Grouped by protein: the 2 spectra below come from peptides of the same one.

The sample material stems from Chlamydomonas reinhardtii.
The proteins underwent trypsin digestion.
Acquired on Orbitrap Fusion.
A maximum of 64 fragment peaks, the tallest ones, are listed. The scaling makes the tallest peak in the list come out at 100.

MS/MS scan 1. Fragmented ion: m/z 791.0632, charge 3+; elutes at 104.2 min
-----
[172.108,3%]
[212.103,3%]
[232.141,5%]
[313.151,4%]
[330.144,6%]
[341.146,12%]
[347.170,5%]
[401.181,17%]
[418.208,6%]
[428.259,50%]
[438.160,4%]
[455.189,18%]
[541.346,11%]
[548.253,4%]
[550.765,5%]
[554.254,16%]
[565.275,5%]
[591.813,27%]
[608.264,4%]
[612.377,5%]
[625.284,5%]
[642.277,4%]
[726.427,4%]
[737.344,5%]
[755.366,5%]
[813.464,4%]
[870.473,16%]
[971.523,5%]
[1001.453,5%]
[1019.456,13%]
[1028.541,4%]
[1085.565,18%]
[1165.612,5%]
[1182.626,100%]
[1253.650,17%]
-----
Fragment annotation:
m/z 232.141: y2
m/z 428.259: y4
m/z 541.346: y5
m/z 612.377: y6
m/z 726.427: y7
m/z 813.464: y8
m/z 870.473: y9
m/z 971.523: y10
m/z 1028.541: y11
m/z 1085.565: y12
m/z 1182.626: y13
m/z 591.813: y13^2
m/z 1253.650: y14
m/z 347.170: b3
m/z 418.208: b4
m/z 565.275: b5
m/z 1019.456: b10
m/z 1165.612: y13-NH3
m/z 330.144: b3-NH3
m/z 401.181: b4-NH3
m/z 548.253: b5-NH3
m/z 1001.453: b10-H2O
m/z 172.108: a2
m/z 212.103: int PGG
m/z 313.151: int PGGT
m/z 341.146: int PGAD
m/z 455.189: int PGADN
m/z 554.254: int PGADNV
Candidates, best first: {"QAFAFPGADNVAPGGTGSNALPVGR": "99%"}

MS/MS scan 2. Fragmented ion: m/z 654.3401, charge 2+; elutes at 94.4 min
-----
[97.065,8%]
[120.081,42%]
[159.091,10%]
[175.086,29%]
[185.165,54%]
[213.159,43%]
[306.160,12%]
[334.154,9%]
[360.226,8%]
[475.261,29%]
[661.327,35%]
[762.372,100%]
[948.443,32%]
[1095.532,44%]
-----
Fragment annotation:
m/z 475.261: y4
m/z 661.327: y6
m/z 762.372: y7
m/z 948.443: y8
m/z 1095.532: y9
m/z 213.159: b2
m/z 360.226: b3
m/z 185.165: a2
m/z 306.160: int FW-CO
m/z 334.154: int FW
m/z 120.081: imm. F
m/z 159.091: imm. W
Candidates, best first: {"LVFWTADTAQR": "99%"}

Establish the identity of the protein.
Peptidase C1A papain C-terminal domain-containing protein (CHLRE_17g697300v5, A0A2K3CNP0).